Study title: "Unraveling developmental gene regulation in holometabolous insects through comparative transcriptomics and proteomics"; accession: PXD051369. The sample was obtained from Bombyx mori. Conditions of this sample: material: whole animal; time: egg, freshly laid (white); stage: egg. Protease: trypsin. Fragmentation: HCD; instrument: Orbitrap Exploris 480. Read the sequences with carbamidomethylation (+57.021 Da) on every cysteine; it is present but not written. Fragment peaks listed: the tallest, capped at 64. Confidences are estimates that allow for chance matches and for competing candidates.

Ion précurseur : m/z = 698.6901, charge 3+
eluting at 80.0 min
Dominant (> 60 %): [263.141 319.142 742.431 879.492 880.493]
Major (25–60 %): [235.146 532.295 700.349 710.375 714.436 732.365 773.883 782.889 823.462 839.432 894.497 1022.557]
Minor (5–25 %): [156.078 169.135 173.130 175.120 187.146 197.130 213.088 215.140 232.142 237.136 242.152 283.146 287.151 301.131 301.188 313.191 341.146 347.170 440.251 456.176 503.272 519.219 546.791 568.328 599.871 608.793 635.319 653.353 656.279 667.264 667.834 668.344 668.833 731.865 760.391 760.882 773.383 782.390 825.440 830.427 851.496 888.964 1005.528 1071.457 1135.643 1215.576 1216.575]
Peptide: FRVEPLHPDQDQTLVHY (90%)
PTMs: none | Formula: C95H140N26O28 | Calculated monoisotopic mass: 2093.0330 Da | Mass error: +7.4 ppm | Backbone bonds with an ion: 7 of 16 | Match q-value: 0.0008 | Stretches of unproven order: F1-E4, P5-L6, P8-D11, L14-V15, H16-Y17
Annotated peaks: 287.151 b(2)-17, 301.131 y(2)-18, 319.142 y(2), 341.146 internal PDQ, 440.251 b(7)(2+), 456.176 internal PDQD, 532.295 b(4), 667.834 b(11)(2+), 714.436 a(6), 731.865 b(12)(2+), 742.431 b(6), 773.383 b(13)-18(2+), 773.883 b(13)-17(2+), 782.390 b(13)(2+), 851.496 a(7), 879.492 b(7), 880.493 b(7) isotope, 1215.576 y(10)